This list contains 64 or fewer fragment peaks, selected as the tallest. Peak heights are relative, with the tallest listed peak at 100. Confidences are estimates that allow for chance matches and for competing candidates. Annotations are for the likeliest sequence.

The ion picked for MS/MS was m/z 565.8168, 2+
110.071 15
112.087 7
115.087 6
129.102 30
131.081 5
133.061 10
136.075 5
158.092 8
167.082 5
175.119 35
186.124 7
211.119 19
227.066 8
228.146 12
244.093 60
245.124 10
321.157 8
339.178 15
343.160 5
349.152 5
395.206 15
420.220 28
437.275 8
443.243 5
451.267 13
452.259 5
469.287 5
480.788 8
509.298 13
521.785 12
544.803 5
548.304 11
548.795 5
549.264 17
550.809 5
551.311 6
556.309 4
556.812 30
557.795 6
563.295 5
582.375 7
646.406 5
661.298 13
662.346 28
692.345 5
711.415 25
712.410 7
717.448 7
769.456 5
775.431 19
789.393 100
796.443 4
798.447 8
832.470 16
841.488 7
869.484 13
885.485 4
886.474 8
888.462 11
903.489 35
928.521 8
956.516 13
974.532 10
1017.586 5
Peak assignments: y1 (175.119), y4 (420.220), y5 (549.264), y6 (662.346), y7 (775.431), y8 (903.489), b2 (228.146), b4 (469.287), b5 (582.375), b6 (711.415), b7 (798.447), b8 (869.484), b9 (956.516), y1-17 (158.092), y2-17 (245.124), y8-18 (885.485), y8-18^2 (443.243), y9-17^2 (521.785), b2-17 (211.119), b3-17 (339.178), b4-17 (452.259), a8 (841.488), a9 (928.521), parent-18^2 (556.812), immonium R-17 (112.087)
Candidate: ARQILESASR
Match probability: 99%
PTMs: none; Molecular formula: C46H83N17O16; Monoisotopic mass: 1129.6204 Da; Mass error: -1.2 ppm; Matched intensity: 44%; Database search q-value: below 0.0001; Protein match: Cytochrome C family protein (Amuc_0379, B2UNA6); Order not shown by the fragments: A1-R2

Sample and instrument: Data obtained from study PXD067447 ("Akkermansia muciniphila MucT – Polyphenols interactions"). Sample origin: Akkermansia muciniphila ATCC BAA-835. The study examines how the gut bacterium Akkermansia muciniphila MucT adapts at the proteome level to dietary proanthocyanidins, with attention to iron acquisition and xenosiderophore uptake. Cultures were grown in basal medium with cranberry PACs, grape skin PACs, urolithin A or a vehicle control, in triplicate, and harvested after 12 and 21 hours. Conditions of this sample: strain: MucT (ATCC BAA-835); material: cells; medium: basal medium; treatment: vehicle control; time: 12 h. The enzyme used for digestion was trypsin. The instrument in this experiment was Orbitrap Exploris 480; ions were fragmented by HCD.